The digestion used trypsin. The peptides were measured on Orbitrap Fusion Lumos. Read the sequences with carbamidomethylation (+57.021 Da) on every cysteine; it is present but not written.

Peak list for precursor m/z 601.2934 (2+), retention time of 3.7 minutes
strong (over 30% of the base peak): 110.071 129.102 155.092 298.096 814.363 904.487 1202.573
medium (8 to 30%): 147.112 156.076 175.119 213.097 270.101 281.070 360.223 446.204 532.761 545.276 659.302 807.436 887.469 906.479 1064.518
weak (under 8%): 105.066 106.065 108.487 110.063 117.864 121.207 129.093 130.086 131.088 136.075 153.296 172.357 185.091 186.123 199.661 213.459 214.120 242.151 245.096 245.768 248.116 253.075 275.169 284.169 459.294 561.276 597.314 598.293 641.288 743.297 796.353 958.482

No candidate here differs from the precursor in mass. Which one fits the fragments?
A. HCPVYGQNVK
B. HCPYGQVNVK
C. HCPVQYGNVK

Best fit: B
How many b and y ions match? 7 for A, 9 for B and 7 for C.

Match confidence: very strong, 99%
Assignments: 147.112 is y1, 360.223 is y3, 459.294 is y4, 807.436 is y7, 904.487 is y8, 1064.518 is y9, 532.761 is y9²⁺, 298.096 is b2, 743.297 is b6, 129.102 is y1-H2O, 130.086 is y1-NH3, 887.469 is y8-NH3, 270.101 is a2, 446.204 is internal PYGQ, 110.071 is immonium H, 136.075 is immonium Y